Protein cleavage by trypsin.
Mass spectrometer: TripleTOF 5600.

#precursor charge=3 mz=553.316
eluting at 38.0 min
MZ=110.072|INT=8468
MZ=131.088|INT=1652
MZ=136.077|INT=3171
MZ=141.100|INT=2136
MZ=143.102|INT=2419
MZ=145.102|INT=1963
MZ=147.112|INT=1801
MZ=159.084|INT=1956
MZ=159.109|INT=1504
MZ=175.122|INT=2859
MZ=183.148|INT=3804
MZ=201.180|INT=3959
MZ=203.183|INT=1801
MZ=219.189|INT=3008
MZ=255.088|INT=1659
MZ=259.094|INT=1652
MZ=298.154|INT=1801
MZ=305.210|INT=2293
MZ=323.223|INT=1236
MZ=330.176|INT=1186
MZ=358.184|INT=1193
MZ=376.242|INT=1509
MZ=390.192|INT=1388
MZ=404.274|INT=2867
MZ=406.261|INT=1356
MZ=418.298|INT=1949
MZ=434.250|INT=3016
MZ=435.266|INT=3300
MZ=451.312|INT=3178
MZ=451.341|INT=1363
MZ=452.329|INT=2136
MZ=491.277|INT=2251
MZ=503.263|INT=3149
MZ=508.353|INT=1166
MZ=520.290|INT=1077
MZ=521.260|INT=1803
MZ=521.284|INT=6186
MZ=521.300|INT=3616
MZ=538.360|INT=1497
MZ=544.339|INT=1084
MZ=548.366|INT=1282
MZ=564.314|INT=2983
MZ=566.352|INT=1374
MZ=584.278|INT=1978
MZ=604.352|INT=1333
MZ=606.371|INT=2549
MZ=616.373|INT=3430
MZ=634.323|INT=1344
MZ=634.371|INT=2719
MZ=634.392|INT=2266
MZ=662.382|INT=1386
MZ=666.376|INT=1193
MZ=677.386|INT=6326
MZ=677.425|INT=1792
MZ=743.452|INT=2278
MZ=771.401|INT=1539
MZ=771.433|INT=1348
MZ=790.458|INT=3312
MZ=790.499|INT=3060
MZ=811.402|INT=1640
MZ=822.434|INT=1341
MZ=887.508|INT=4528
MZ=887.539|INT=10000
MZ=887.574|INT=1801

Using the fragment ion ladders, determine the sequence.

In neutral form, the 3+ precursor at m/z 553.316 has a mass of 1656.926 Da.

y-ion series, C-terminus onward, starting at 19.018 (water plus a proton):
y1 175.122: +156.104 = R
y3 435.266: +260.144 = maybe F + L/I; order not shown
y4 564.314: +129.048 = E
y5 677.386: +113.072 = L/I
y7 887.539: +210.153 = maybe L/I + P; order not shown
Between the last y ion and the whole peptide (MH+): 770.39 = an open gap

Starting from a proton (1.007), the b series reads from the N-terminus:
b1 434.250: +433.243 = E with the terminal +304.21
b2 521.284: +87.034 = S
b3 634.371: +113.087 = L/I
b4 771.433: +137.062 = H

The steps fix (itraq8)-ESLH(210.153 Da)LE(260.144 Da)R, where a mass stands for residues that they leave open. L is written for L/I.

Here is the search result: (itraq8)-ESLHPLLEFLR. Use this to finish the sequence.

PL accounts for the 210.153 gap (calc. 210.137).
FL accounts for the 260.144 gap (calc. 260.152).
Total: 1656.951 Da calculated, 1656.926 Da from the precursor.

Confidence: very high, 99%
Fragment ions: imm H 110.072; y1 175.122; tag ion 305.210; a1 406.261; b1 434.250; y3 435.266; b2 521.284; y4 564.314; y10-NH3 2+ 604.352; a3 606.371; b3 634.371; y5 677.386; b4 771.433; y7 887.539